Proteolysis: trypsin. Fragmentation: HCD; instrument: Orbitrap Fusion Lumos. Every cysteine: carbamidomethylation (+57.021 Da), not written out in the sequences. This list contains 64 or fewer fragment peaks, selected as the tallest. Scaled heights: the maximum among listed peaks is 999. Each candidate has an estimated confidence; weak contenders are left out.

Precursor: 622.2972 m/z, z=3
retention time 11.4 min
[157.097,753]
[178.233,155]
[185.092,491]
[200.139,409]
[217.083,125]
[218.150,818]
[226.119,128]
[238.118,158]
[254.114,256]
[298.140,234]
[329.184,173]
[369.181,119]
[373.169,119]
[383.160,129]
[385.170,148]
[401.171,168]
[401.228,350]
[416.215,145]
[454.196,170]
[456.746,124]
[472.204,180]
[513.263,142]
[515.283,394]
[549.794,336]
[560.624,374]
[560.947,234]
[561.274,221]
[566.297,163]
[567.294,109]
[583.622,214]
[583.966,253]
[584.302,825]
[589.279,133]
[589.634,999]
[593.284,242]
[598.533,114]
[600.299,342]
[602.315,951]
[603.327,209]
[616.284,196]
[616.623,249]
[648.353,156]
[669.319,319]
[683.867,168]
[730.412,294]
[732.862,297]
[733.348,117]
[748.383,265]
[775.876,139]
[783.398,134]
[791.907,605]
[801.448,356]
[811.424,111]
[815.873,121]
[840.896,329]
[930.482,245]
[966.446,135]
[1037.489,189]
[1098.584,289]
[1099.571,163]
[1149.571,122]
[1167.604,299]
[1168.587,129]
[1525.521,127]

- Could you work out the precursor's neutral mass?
  From (m/z − 1.00728) × 3 we get 1863.870 Da.

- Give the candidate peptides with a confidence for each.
  SPSEAKS(ph)PAEAKSPAEAK (confident, 99%)

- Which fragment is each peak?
  a2 at 157.097 | b2 at 185.092 | y2-H2O at 200.139 | internal-SE at 217.083 | y2 at 218.150 | b3-H2O at 254.114 | internal-PAE at 298.140 | y3-H2O at 329.184 | a4 at 373.169 | b4-H2O at 383.160 | internal-PSEA at 385.170 | b4 at 401.171 | y8 2+ at 401.228 | internal-SEAK at 416.215 | b5-H2O at 454.196 | y9-H2O 2+ at 456.746 | b5 at 472.204 | y5 at 515.283 | y11 2+ at 549.794 | y6-H2O at 584.302 | p-H3PO4 3+ at 589.634 | y17 3+ at 593.284 | b6 at 600.299 | y6 at 602.315 | p-NH3 3+ at 616.623 | y13-H3PO4 2+ at 648.353 | b7-H3PO4 at 669.319 | y14-H3PO4 2+ at 683.867 | y7 at 730.412 | y14 2+ at 732.862 | y16-H3PO4 2+ at 791.907 | y8 at 801.448 | y16 2+ at 840.896 | y9 at 930.482 | b10-H3PO4 at 966.446 | b11-H3PO4 at 1037.489 | y11 at 1098.584 | y12-H3PO4 at 1167.604